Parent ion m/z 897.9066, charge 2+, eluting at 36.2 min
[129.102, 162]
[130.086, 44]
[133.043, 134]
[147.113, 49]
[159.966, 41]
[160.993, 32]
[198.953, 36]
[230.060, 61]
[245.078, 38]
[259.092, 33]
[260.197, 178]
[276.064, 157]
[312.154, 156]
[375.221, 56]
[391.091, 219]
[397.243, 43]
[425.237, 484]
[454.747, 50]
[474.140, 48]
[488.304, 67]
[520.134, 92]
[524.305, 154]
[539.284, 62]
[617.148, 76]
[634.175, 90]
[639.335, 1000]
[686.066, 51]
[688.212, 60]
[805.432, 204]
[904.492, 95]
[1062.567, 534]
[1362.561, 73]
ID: C[Carbamidomethyl]DDENVSAVTSEEVLK (prob. 0.99)
PTMs: carbamidomethylation on C1; Monoisotopic mass: 1793.7989 Da; Bonds covered: 10 of 15; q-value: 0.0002; From protein: Ubiquitin carboxyl-terminal hydrolase (411572, A0A7M7R5K6); Measured neutral mass: 1793.799 Da; Stretches of unproven order: C1-D2, S7-A8, T10-E12, E13-V14
Identified fragments:
129.102	y1-H2O
130.086	y1-NH3
133.043	a1
147.113	y1
245.078	int. DE
259.092	int. EE
260.197	y2
276.064	b2
391.091	b3
488.304	y4
520.134	b4
617.148	b5-NH3
634.175	b5
805.432	y7
904.492	y8
1062.567	y10

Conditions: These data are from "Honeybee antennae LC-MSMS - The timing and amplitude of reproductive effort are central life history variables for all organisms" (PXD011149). This sample is of Apis mellifera origin. Nurse bee antennae homogenized in liquid nitrogen, urea/thiourea/CHAPS lysis, trypsin digestion, high pH reversed-phase fractionation into 7 fractions; nano-LC-MS/MS on Q Exactive HF with EASY-nLC 1200; label-free quantification in PEAKS. Enzymatic digestion was performed using trypsin.